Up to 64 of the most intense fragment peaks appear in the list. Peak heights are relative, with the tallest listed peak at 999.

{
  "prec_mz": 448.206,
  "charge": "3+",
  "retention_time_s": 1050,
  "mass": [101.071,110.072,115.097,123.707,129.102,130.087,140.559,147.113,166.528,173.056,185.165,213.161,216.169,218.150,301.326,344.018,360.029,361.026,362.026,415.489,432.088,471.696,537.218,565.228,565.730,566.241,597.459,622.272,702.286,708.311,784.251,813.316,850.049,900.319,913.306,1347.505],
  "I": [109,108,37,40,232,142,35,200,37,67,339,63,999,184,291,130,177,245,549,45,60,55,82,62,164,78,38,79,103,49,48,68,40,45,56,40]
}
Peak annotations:
* 101.071 = immonium Q
* 110.072 = immonium H
* 129.102 = y1-H2O
* 130.087 = y1-NH3
* 147.113 = y1
* 185.165 = a2
* 213.161 = b2
* 218.150 = y2
* 537.218 = y9^2
* 565.228 = y5
* 565.730 = y10^2
* 622.272 = y11^2
* 702.286 = y6
* 813.316 = y7-NH3
Candidates, best first:
#1 VLGDQQHCDEAK, 99%
Modifications: none
Molecular formula: C54H87N17O21S
Theoretical neutral mass: 1341.5983 Da
Explained intensity: 38%
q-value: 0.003
From protein: Ribosomal protein (Rpl10a, Q5XJF6)
Location: 67-78
Species: Mus musculus
Cleavage: one end was not made by the enzyme
Residues whose order the peaks leave open: D4-Q6, C8-E10

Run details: This sample is of Mus musculus origin. Brain regions lysed in SDS; MED FASP digestion with LysC then trypsin without cysteine alkylation; LC-MS/MS on Q Exactive HF; MaxQuant analysis with total protein approach quantification. Experimental condition: strain: C57BL/10J; extract: SDS lysate, MED FASP LysC and trypsin digest. For digestion, trypsin was used. Acquired on Q Exactive HF with HCD.